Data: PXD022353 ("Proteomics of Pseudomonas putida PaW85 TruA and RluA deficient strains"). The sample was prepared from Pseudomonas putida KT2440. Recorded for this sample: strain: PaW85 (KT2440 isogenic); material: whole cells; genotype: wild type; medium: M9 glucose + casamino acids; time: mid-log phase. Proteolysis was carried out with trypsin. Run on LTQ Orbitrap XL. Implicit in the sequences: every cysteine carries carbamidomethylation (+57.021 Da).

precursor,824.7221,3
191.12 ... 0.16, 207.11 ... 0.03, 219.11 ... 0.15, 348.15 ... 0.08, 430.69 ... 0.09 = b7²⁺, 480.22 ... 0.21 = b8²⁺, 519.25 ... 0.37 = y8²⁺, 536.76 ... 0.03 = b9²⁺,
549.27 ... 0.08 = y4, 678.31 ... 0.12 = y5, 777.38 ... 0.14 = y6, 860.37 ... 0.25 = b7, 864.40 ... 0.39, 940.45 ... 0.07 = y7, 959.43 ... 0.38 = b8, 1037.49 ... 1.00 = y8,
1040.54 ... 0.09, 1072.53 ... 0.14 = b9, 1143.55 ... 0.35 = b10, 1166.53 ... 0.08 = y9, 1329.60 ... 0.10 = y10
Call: VSHTCFQVLAYEPYVELCEK - very high, 99%
Formula: C111H166N26O34S2
Calculated mass: 2471.1501 Da
Share of listed intensity explained: 79%
Bonds covered: 10 of 19
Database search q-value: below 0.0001
Observed mass: 2471.144 Da
Order taken from the database: V1-Q7, L17-K20